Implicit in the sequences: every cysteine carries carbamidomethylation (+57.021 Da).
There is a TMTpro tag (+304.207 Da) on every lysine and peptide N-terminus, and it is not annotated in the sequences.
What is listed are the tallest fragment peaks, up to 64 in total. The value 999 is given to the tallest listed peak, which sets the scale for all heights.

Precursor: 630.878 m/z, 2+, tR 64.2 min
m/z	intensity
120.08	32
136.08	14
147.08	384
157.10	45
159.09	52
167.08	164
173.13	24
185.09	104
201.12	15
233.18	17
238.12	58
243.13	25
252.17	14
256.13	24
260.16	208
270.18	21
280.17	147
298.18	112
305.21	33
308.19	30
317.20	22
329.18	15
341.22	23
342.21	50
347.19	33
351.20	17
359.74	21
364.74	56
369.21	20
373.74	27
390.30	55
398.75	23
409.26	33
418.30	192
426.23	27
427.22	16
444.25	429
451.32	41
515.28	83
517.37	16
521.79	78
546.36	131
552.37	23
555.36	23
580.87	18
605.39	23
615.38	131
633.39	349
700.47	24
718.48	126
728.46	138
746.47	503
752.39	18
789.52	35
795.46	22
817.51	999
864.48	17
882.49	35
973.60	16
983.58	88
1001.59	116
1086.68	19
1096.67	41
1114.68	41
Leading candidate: IQSIAPSLQ (confidence 99%)
Modified residues: only the fixed ones; Chemical formula: C50[13C]7H98N12[15N]2O17; Explained intensity: 87%; Backbone bonds with an ion: 8 of 8; Protein: Serine/threonine-protein kinase mTOR (Mtor, Q9JLN9); Location: 2153-2161; Taxon: Mus musculus; Specificity: one end was not made by the enzyme
Annotated peaks: y1 147.08, y2 260.16, y3 347.19, y4 444.25, y5 515.28, b1 418.30, b2 546.36, b3 633.39, b4 746.47, b5 817.51, b7 1001.59, b8 1114.68, y2-NH3 243.13, y3-H2O 329.18, y4-H2O 426.23, y4-NH3 427.22, b3-H2O 615.38, b4-H2O 728.46, b7-H2O 983.58, b8-H2O 1096.67, a1 390.30, a3 605.39, a4 718.48, a5 789.52, a7 973.60, a8 1086.68, int. PS-CO 157.10, int. PS-H2O 167.08, int. SI-CO 173.13, int. PS 185.09, int. SI 201.12, int. APS-H2O 238.12, int. APS 256.13, int. PSL-H2O 280.17, int. PSL 298.18, int. SIAP 369.21, intact tag 305.21

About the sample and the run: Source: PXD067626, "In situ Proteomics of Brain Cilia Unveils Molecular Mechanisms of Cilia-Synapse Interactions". Organism of origin: Mus musculus. Streptavidin bead enrichment of biotinylated proteins, on-bead trypsin digestion, TMTpro labelling, pooling, high-pH reversed-phase fractionation (6 or 12 fractions); nanoLC on Accucore C18 with FAIMS on Orbitrap Exploris 480 or Ascend, HCD MS2. Sample conditions: extract: streptavidin-enriched biotinylated proteins; fraction: fraction 7. The protease here was trypsin. The spectra were recorded with HCD fragmentation.